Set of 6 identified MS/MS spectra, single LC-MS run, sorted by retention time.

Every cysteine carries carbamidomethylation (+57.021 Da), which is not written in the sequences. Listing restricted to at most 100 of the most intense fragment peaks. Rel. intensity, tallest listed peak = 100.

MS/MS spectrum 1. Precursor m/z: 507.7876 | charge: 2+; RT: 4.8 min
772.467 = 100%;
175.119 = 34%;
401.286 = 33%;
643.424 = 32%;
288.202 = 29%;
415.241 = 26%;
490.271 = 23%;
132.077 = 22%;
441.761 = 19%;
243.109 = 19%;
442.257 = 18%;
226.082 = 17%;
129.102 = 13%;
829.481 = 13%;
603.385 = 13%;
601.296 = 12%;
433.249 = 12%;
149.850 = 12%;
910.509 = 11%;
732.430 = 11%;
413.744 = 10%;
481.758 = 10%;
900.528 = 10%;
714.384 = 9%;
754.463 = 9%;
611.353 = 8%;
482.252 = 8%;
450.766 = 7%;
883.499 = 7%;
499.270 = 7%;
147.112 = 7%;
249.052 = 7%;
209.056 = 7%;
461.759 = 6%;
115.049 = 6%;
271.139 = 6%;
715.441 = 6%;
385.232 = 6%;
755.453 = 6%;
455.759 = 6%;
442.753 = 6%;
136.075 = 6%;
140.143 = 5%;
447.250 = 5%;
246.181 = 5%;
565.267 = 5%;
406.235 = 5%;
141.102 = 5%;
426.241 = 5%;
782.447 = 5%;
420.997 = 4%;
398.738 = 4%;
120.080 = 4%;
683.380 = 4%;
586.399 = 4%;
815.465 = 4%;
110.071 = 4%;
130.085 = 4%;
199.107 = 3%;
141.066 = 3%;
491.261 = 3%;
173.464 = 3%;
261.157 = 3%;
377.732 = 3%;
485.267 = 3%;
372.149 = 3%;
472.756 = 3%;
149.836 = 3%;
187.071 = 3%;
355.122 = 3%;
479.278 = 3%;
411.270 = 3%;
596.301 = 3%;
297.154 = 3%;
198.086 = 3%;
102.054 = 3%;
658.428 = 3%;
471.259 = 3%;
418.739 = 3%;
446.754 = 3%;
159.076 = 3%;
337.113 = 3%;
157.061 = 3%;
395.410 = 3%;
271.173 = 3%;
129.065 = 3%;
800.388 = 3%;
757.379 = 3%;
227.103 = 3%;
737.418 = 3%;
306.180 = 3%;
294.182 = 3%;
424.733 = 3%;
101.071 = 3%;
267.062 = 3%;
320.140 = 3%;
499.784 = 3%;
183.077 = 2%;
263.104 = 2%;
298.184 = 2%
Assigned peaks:
m/z 101.071: immonium Q
m/z 102.054: immonium E
m/z 175.119: y1
m/z 226.082: b2-NH3
m/z 243.109: b2
m/z 271.173: y2-NH3
m/z 288.202: y2
m/z 355.122: b3-NH3
m/z 372.149: b3
m/z 377.732: y5-H2O(2+)
m/z 401.286: y3
m/z 441.761: y6-H2O(2+)
m/z 442.257: y6-NH3(2+)
m/z 450.766: y6(2+)
m/z 499.270: precursor-NH3(2+)
m/z 643.424: y4
m/z 754.463: y5-H2O
m/z 772.467: y5
m/z 883.499: y6-NH3
m/z 900.528: y6
Proposed peptide: NQEK[+114.0429]ILR 99%

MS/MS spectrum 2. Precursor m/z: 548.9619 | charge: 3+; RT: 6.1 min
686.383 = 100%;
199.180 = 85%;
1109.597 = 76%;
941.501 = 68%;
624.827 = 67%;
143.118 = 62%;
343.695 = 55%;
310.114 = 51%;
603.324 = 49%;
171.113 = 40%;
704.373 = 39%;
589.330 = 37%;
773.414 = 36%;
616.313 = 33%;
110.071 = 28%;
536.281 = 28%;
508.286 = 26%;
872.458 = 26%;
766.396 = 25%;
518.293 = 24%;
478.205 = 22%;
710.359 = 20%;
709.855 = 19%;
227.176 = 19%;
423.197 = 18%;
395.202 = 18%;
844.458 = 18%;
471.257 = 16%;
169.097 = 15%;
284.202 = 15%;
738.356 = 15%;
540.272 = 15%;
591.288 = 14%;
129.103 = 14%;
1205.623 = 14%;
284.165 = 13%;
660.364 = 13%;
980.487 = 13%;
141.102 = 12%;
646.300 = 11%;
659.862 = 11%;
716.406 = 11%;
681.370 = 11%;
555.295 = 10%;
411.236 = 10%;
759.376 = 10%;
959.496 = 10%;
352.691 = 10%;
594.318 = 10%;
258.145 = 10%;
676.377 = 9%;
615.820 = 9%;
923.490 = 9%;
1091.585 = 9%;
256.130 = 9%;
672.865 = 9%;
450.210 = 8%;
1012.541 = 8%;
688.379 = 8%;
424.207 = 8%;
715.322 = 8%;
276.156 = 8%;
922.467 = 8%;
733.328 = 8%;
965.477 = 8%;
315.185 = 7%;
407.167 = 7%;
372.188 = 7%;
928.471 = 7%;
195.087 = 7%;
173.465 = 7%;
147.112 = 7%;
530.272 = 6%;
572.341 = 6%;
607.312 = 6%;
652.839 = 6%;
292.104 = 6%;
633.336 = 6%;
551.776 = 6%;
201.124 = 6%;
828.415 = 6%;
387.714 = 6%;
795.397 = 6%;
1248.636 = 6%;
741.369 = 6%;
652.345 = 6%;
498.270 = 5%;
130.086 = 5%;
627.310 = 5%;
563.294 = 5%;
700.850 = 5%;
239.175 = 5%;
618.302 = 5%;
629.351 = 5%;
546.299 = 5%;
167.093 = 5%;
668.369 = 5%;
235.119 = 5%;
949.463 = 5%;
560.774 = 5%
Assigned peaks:
m/z 110.071: immonium H
m/z 129.103: y1-H2O
m/z 130.086: y1-NH3
m/z 141.102: internal PA-CO
m/z 147.112: y1
m/z 167.093: internal GH-CO
m/z 169.097: internal PA
m/z 195.087: internal GH
m/z 199.180: a2
m/z 227.176: b2
m/z 235.119: internal HP
m/z 256.130: internal PAS
m/z 258.145: y2-H2O
m/z 276.156: y2
m/z 310.114: internal DGH
m/z 343.695: y5(2+)
m/z 352.691: b7(2+)
m/z 372.188: internal K[+114.0429]E
m/z 407.167: internal DGHP
m/z 411.236: internal PAK[+114.0429]
m/z 423.197: internal LDGH
m/z 471.257: y8(2+)
m/z 498.270: internal SPAK[+114.0429]
m/z 508.286: a5
m/z 518.293: y3
m/z 536.281: b5
m/z 546.299: y10-H2O(2+)
m/z 555.295: y10(2+)
m/z 589.330: y4
m/z 633.336: b6
m/z 652.345: y12(2+)
m/z 668.369: y5-H2O
m/z 676.377: a7
m/z 686.383: y5
m/z 700.850: y13-H2O(2+)
m/z 704.373: b7
m/z 709.855: y13(2+)
m/z 710.359: y13(2+) M+1
m/z 741.369: b14-NH3(2+)
m/z 766.396: y14(2+)
m/z 773.414: y6
m/z 844.458: y7
m/z 872.458: b9
m/z 923.490: y8-H2O
m/z 941.501: y8
m/z 959.496: b10
m/z 1012.541: y9
m/z 1091.585: y10-H2O
m/z 1109.597: y10
Proposed peptide: LLDGHPAPASPAK[+114.0429]EK 99%

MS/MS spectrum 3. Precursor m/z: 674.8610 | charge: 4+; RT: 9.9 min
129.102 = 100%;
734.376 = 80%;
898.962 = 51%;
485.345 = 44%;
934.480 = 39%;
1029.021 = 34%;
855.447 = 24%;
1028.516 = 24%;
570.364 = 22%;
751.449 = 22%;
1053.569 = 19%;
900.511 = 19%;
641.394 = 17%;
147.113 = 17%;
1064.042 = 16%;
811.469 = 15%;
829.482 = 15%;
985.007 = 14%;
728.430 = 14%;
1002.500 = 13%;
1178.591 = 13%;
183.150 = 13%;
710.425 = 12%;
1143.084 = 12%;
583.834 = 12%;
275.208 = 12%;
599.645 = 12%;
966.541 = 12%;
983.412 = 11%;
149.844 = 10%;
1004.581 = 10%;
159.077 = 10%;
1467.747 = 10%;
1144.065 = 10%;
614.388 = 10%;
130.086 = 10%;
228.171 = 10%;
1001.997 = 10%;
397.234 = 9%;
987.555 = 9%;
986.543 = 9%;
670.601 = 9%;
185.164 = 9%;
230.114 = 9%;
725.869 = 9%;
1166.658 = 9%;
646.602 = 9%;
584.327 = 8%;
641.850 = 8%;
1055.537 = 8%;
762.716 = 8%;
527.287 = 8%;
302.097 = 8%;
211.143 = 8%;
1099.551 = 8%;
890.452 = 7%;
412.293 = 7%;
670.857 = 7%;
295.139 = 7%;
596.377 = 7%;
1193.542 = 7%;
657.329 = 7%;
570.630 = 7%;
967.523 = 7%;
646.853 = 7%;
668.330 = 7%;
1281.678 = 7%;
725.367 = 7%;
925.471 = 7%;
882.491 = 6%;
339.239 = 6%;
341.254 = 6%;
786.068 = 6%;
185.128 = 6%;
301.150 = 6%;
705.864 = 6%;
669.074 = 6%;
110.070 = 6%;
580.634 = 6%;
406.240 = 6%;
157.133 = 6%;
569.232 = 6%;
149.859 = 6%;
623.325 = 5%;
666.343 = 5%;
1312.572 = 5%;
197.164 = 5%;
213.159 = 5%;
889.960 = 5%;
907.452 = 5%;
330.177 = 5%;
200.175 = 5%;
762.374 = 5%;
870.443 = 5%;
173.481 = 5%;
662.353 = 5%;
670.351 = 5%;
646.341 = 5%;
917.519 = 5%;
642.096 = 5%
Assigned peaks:
m/z 110.070: immonium H
m/z 129.102: y1-H2O
m/z 130.086: y1-NH3
m/z 147.113: y1
m/z 157.133: internal LA-CO
m/z 159.077: internal AS
m/z 185.128: internal LA
m/z 185.164: internal VL-CO
m/z 200.175: a2
m/z 211.143: b2-NH3
m/z 213.159: internal VL
m/z 228.171: b2
m/z 230.114: internal ASA
m/z 275.208: y2
m/z 301.150: internal ASAA
m/z 302.097: internal GED
m/z 330.177: internal SK[+114.0429]
m/z 339.239: internal PLK
m/z 341.254: b3
m/z 406.240: b9-H2O(2+)
m/z 412.293: b4
m/z 485.345: y4
m/z 527.287: y9(2+)
m/z 570.364: b6
m/z 570.630: y14(3+)
m/z 583.834: y10(2+)
m/z 596.377: y5-H2O
m/z 599.645: y15(3+)
m/z 614.388: y5
m/z 623.325: y16(3+)
m/z 641.394: b7
m/z 670.351: precursor-H2O(4+)
m/z 670.601: precursor-NH3(4+)
m/z 670.857: precursor-NH3(4+) M+1
m/z 705.864: y12(2+)
m/z 710.425: b8-H2O
m/z 725.367: y13-H2O(2+)
m/z 725.869: y13-NH3(2+)
m/z 728.430: b8
m/z 734.376: y13(2+)
m/z 751.449: y6
m/z 762.374: y21(3+)
m/z 762.716: y21(3+) M+1
m/z 786.068: y22(3+)
m/z 811.469: b9-H2O
m/z 829.482: b9
m/z 855.447: y14(2+)
m/z 882.491: b10-H2O
m/z 889.960: y15-H2O(2+)
m/z 890.452: y15-NH3(2+)
m/z 898.962: y15(2+)
m/z 900.511: b10
m/z 925.471: y16-H2O(2+)
m/z 934.480: y16(2+)
m/z 966.541: y8
m/z 985.007: y17(2+)
m/z 987.555: b11
m/z 1028.516: y18(2+)
m/z 1029.021: y18(2+) M+1
m/z 1053.569: y9
m/z 1055.537: y19-NH3(2+)
m/z 1064.042: y19(2+)
m/z 1099.551: y20(2+)
m/z 1143.084: y21(2+)
m/z 1166.658: y10
m/z 1178.591: y22(2+)
m/z 1281.678: y11
m/z 1467.747: y13
Proposed peptide: KVLASAASTASK[+114.0429]GEDLSSQHEPLKK 99%

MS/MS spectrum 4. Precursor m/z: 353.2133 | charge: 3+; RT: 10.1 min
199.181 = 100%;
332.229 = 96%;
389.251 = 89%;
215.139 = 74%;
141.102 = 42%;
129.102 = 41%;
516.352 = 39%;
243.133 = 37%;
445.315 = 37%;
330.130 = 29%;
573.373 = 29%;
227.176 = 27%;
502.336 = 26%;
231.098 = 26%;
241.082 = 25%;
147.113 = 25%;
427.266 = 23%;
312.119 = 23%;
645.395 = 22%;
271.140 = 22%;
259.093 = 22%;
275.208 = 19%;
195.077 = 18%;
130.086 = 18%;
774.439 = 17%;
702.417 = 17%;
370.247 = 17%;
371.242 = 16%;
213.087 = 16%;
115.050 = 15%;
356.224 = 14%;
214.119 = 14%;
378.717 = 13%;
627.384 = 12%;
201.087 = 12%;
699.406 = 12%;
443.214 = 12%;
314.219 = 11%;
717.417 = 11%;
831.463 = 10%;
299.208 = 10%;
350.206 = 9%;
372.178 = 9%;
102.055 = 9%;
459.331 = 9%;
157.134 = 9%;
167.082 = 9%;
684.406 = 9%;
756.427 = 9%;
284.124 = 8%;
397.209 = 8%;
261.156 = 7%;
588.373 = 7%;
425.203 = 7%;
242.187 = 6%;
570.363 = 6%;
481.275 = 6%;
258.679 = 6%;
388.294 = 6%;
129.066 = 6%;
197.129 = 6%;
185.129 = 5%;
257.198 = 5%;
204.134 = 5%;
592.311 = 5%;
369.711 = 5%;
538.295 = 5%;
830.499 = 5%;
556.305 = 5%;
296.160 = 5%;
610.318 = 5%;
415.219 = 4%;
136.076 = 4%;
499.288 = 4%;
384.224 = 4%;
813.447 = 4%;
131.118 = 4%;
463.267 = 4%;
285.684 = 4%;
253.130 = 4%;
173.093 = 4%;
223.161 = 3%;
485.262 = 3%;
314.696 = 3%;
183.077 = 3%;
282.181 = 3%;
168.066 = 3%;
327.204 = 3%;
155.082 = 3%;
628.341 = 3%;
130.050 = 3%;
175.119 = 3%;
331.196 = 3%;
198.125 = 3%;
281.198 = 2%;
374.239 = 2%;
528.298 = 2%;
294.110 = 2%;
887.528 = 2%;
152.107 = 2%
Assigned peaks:
m/z 102.055: immonium E
m/z 129.102: y1-H2O
m/z 130.086: y1-NH3
m/z 147.113: y1
m/z 199.181: a2
m/z 227.176: b2
m/z 312.119: internal EEA-H2O
m/z 330.130: internal EEA
m/z 371.242: y2-H2O
m/z 372.178: internal LEE
m/z 389.251: y2
m/z 427.266: internal ALK[+114.0429]
m/z 443.214: internal LEEA
m/z 485.262: b4
m/z 502.336: y3
m/z 538.295: b5-H2O
m/z 556.305: b5
m/z 573.373: y4
m/z 684.406: y5-H2O
m/z 702.417: y5
m/z 813.447: y6-H2O
m/z 831.463: y6
Proposed peptide: LLEEALK[+114.0429]K 99%

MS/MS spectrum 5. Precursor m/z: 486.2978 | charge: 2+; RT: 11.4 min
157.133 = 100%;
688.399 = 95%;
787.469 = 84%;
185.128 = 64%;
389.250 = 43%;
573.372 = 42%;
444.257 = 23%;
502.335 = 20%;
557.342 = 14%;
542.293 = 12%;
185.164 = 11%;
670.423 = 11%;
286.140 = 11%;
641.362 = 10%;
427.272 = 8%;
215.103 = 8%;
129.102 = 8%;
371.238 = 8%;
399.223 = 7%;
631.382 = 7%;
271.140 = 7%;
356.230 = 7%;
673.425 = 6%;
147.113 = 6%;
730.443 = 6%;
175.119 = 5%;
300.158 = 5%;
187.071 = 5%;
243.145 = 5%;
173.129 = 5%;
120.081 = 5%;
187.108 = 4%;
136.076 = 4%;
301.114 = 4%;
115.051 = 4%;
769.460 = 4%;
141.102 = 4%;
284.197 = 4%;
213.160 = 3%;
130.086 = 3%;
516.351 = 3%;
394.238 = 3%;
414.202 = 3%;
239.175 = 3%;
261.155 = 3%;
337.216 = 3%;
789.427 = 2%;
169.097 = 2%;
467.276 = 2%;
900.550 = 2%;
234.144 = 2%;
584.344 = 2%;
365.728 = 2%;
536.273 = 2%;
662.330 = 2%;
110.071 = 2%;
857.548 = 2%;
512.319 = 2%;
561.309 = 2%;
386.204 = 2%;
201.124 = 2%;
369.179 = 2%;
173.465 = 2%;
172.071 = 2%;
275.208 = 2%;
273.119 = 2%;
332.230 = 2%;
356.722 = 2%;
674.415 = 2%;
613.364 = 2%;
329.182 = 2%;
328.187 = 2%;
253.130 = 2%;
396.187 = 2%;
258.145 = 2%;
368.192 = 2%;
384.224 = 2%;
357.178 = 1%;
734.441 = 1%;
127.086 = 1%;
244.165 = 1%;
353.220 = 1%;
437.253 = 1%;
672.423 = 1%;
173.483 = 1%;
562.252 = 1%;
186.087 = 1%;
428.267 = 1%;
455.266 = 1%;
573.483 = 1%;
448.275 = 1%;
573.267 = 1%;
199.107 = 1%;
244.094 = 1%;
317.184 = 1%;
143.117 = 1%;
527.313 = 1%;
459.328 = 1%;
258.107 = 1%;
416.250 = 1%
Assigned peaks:
m/z 129.102: y1-H2O
m/z 130.086: y1-NH3
m/z 147.113: y1
m/z 157.133: a2
m/z 185.128: b2
m/z 185.164: internal LV-CO
m/z 187.071: internal DA
m/z 187.108: internal VD-CO
m/z 213.160: internal LV
m/z 215.103: internal VD
m/z 284.197: b3
m/z 286.140: internal VDA
m/z 300.158: internal DAL
m/z 328.187: internal LVD
m/z 356.230: internal LK[+114.0429]
m/z 371.238: y2-H2O
m/z 389.250: y2
m/z 394.238: y6(2+)
m/z 399.223: b4
m/z 502.335: y3
m/z 542.293: internal DALK[+114.0429]
m/z 573.372: y4
m/z 688.399: y5
m/z 769.460: y6-H2O
m/z 787.469: y6
m/z 900.550: y7
Proposed peptide: ALVDALK[+114.0429]K 98%
Likely interfering peptide: GGGQIIPTAR (2+), giving b2 115.051, b3 172.071, y1 175.119, y4 444.257, y5 557.342, y6 670.423

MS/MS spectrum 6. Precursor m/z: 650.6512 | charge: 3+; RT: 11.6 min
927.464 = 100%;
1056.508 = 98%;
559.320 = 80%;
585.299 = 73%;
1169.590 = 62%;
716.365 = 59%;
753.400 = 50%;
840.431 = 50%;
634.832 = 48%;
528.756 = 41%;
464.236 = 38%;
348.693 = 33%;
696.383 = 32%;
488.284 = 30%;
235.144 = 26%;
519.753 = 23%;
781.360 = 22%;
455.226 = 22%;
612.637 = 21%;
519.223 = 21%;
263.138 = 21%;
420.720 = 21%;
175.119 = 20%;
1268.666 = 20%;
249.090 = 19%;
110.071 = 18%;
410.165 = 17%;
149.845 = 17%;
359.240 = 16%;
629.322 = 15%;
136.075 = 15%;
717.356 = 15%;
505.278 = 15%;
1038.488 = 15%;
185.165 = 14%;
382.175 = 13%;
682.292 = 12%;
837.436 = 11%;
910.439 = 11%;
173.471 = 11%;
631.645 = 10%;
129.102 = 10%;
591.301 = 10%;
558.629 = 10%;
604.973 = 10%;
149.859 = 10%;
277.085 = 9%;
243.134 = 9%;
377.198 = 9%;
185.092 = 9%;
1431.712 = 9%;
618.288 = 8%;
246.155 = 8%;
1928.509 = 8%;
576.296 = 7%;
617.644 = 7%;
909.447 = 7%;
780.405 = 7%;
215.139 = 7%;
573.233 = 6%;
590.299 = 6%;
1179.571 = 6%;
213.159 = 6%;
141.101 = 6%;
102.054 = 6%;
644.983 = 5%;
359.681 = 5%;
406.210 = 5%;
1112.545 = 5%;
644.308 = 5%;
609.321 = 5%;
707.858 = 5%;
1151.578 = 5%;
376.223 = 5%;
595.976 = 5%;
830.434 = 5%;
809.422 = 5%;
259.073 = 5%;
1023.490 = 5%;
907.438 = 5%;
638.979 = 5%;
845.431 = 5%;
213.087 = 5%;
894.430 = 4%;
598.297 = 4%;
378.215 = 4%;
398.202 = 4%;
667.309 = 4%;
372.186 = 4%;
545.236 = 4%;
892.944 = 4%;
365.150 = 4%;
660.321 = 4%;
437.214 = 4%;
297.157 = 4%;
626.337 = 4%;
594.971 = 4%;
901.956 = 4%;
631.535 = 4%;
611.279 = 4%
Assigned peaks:
m/z 102.054: immonium E
m/z 110.071: immonium H
m/z 136.075: immonium Y
m/z 175.119: y1
m/z 185.165: internal VI-CO
m/z 213.087: b2-CH4SO
m/z 213.159: internal VI
m/z 215.139: internal IE-CO
m/z 235.144: internal YV-CO
m/z 243.134: internal IE
m/z 246.155: y2
m/z 249.090: a2
m/z 259.073: b2-H2O
m/z 263.138: internal YV
m/z 277.085: b2
m/z 348.693: y6(2+)
m/z 359.240: y3
m/z 372.186: internal EK[+114.0429]
m/z 376.223: internal YVI
m/z 378.215: internal K[+114.0429]Y-CO
m/z 382.175: b5-H2O(2+)
m/z 406.210: internal K[+114.0429]Y
m/z 420.720: y8(2+)
m/z 455.226: y9-H2O(2+)
m/z 464.236: y9(2+)
m/z 488.284: y4
m/z 505.278: internal K[+114.0429]YV
m/z 519.223: b3
m/z 519.753: y10-H2O(2+)
m/z 528.756: y10(2+)
m/z 558.629: y14(3+)
m/z 559.320: y5
m/z 576.296: y11-H2O(2+)
m/z 585.299: y11(2+)
m/z 618.288: b4-CH4SO
m/z 629.322: precursor-CH4SO(3+)
m/z 634.832: y12(2+)
m/z 682.292: b4
m/z 696.383: y6
m/z 707.858: y13-NH3(2+)
m/z 716.365: y13(2+)
m/z 717.356: b5-CH4SO
m/z 753.400: y7
m/z 781.360: b5
m/z 837.436: y14(2+)
m/z 840.431: y8
m/z 892.944: y15-H2O(2+)
m/z 894.430: b6
m/z 901.956: y15(2+)
m/z 909.447: y9-H2O
m/z 910.439: y9-NH3
m/z 927.464: y9
m/z 1023.490: b7
m/z 1038.488: y10-H2O
m/z 1056.508: y10
m/z 1151.578: y11-H2O
m/z 1169.590: y11
m/z 1268.666: y12
m/z 1431.712: y13
Proposed peptide: M[+15.9949]EK[+114.0429]YVIESSGHAELAR 99%

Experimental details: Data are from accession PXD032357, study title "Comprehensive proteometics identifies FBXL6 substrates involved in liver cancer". The sample comes from Mus musculus. Sample conditions: material: liver tissue; health: hepatocellular carcinoma. The digest was prepared with trypsin. Instrument and fragmentation method: Orbitrap Fusion, HCD.